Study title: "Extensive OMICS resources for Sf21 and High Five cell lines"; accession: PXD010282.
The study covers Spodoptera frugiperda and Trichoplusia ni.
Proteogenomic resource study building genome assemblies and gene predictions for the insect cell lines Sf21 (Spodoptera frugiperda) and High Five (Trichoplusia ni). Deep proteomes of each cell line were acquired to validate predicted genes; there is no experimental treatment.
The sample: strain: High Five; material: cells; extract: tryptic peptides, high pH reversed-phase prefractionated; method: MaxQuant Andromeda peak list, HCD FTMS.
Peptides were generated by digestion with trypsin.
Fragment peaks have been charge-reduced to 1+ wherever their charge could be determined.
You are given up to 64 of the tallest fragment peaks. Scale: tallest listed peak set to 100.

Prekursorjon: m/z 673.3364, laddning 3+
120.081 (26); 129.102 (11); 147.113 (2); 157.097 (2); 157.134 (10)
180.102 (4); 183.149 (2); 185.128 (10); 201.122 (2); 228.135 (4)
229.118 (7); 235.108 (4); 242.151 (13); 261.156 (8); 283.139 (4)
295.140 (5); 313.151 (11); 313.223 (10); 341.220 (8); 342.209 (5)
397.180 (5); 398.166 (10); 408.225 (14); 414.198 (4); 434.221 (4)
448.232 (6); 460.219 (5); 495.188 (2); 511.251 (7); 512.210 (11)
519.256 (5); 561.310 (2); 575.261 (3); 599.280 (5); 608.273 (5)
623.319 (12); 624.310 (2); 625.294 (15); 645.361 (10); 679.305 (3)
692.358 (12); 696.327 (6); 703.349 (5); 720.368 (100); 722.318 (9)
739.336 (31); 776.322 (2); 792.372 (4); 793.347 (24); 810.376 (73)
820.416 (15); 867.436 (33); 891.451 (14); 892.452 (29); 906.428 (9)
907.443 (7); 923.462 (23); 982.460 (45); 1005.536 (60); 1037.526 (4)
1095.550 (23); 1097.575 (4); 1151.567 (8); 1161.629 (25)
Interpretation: NPGQDLNALLDFPSQFNK
Chance of being right: 99%
Error: -1.6 ppm
Bond coverage: 13 of 17
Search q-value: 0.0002
Peak labels: imm F = 120.081; y1-H2O+ = 129.102; y1+ = 147.113; int(AL-CO) = 157.134; int(AL) = 185.128; int(DL-CO) = 201.122; int(LN) = 228.135; int(DL) = 229.118; y2+ = 261.156; int(PGQ) = 283.139; int(PSQ-H2O) = 295.140; int(PSQ) = 313.151; b4+ = 397.180; int(PGQD) = 398.166; y3+ = 408.225; int(GQDL) = 414.198; y7++ = 434.221; int(FPSQ) = 460.219; b5-NH3+ = 495.188; int(PGQDL) = 511.251; b5+ = 512.210; y4-NH3+ = 519.256; b6-NH3+ = 608.273; y5+ = 623.319; b6+ = 625.294; y6-NH3+ = 703.349; y6+ = 720.368; b7-NH3+ = 722.318; b7+ = 739.336; b8-H2O+ = 792.372; b8-NH3+ = 793.347; b8+ = 810.376; y7+ = 867.436; b9-NH3+ = 906.428; b9+ = 923.462; y8+ = 982.460; y9+ = 1095.550; b11+ = 1151.567